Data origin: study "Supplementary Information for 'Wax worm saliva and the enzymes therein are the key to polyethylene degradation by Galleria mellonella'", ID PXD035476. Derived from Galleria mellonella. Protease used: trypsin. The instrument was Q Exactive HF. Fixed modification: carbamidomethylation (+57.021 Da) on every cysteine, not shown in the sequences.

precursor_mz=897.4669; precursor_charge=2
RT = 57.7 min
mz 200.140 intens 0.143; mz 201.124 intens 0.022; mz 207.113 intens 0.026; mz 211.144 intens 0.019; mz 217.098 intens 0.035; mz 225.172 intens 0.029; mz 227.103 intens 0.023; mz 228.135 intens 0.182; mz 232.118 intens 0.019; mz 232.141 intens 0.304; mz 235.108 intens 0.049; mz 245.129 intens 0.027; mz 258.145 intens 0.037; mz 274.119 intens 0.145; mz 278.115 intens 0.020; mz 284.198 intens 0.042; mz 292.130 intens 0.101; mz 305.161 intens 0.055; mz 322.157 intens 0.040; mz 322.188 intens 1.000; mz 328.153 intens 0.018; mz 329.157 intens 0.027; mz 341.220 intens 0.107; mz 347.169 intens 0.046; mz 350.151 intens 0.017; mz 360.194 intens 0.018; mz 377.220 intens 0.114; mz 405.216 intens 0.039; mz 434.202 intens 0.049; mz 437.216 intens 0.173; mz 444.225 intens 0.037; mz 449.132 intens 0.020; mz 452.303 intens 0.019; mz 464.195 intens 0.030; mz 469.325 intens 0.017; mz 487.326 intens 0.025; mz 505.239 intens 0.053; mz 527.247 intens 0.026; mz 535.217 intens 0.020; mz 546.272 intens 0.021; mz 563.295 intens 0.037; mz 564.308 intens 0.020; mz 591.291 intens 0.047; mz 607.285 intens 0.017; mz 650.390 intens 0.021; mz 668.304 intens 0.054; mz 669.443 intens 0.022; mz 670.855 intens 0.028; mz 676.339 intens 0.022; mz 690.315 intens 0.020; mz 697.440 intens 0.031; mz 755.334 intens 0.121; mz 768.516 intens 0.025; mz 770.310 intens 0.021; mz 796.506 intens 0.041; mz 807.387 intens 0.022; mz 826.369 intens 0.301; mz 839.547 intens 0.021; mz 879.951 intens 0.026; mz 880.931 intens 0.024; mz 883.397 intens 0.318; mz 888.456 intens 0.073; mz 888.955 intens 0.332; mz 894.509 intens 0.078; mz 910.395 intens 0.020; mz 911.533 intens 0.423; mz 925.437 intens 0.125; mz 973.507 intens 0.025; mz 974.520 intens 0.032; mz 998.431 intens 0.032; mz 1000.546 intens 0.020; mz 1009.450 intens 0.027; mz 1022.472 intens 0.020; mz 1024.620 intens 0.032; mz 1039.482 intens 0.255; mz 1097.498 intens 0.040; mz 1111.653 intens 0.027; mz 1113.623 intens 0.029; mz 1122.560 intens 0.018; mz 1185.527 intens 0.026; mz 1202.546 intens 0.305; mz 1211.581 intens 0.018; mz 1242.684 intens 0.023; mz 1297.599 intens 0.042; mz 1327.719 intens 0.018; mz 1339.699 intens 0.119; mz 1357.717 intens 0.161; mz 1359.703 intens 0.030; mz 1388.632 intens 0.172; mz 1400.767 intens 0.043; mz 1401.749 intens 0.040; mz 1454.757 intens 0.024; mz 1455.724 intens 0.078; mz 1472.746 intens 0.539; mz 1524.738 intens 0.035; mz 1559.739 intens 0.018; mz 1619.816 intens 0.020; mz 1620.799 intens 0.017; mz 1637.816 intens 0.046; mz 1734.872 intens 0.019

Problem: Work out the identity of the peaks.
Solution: 201.12 -> int. IS, 228.14 -> int. LGG, 258.15 -> int. GIS, 305.16 -> y2-NH3, 322.19 -> y2, 341.22 -> int. LGGI, 437.22 -> y3, 449.13 -> int. SMDD, 535.22 -> y4-NH3, 669.44 -> a7, 670.86 -> b13-NH3 2+, 697.44 -> b7, 768.52 -> a8, 770.31 -> y6, 796.51 -> b8, 883.40 -> y7, 888.46 -> precursor-H2O 2+, 888.96 -> precursor-NH3 2+, 894.51 -> b9-NH3, 911.53 -> b9, 998.43 -> y8, 1024.62 -> b10, 1097.50 -> y9, 1111.65 -> b11, 1242.68 -> b12, 1297.60 -> y11, 1339.70 -> b13-H2O, 1357.72 -> b13, 1455.72 -> b14-NH3, 1472.75 -> b14, 1524.74 -> y14, 1619.82 -> b15, 1620.80 -> y15-NH3, 1637.82 -> y15

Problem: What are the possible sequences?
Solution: RLGGISIVDLSMDDFR [high, 99%]
Looks chimeric with: FSGLWYNVASYASDGR (2+, m/z 896.92): 232.14 -> y2, 235.11 -> b2, 292.13 -> b3, 347.17 -> y3, 405.22 -> b4, 434.20 -> y4, 505.24 -> y5, 591.29 -> b5, 668.30 -> y6, 755.33 -> y7, 826.37 -> y8, 925.44 -> y9, 1039.48 -> y10, 1202.55 -> y11, 1388.63 -> y12